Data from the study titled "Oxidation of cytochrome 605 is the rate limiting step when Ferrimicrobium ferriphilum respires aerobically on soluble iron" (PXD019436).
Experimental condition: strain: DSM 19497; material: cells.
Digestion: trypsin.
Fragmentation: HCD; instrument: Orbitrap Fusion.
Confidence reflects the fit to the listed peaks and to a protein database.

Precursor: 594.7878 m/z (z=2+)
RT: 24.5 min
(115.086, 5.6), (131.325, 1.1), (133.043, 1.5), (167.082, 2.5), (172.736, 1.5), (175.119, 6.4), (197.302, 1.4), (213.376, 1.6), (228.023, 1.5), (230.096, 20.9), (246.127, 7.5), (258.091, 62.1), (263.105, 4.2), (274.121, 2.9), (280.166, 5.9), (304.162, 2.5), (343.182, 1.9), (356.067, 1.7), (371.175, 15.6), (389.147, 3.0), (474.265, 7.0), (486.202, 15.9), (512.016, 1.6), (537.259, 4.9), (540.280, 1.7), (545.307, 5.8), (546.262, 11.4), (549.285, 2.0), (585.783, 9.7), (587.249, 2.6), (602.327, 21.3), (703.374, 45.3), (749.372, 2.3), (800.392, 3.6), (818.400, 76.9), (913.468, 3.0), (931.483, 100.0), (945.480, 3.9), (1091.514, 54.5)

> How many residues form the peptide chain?
11 amino acid residues.

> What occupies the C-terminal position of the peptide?
It is arginine (R).

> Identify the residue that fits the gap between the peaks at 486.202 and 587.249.
Difference 101.047, in line with threonine (T) (residue mass 101.048).

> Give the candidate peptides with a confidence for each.
1. PC(cam)IDTGAGLER (99%)

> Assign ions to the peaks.
imm(C(cam)): 133.043
y1: 175.119
a2: 230.096
int(C(cam)I-CO): 246.127
b2: 258.091
int(C(cam)I): 274.121
y2: 304.162
a3: 343.182
b3: 371.175
int(C(cam)ID): 389.147
y4: 474.265
b4: 486.202
y10-H2O++: 537.259
y5: 545.307
y10++: 546.262
precursor-H2O++: 585.783
b5: 587.249
y6: 602.327
y7: 703.374
y8-H2O: 800.392
y8: 818.400
y9-H2O: 913.468
y9: 931.483
y10: 1091.514

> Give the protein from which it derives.
Alanine--tRNA ligase (alaS, A0A0D8FXD1), residues 219 to 229.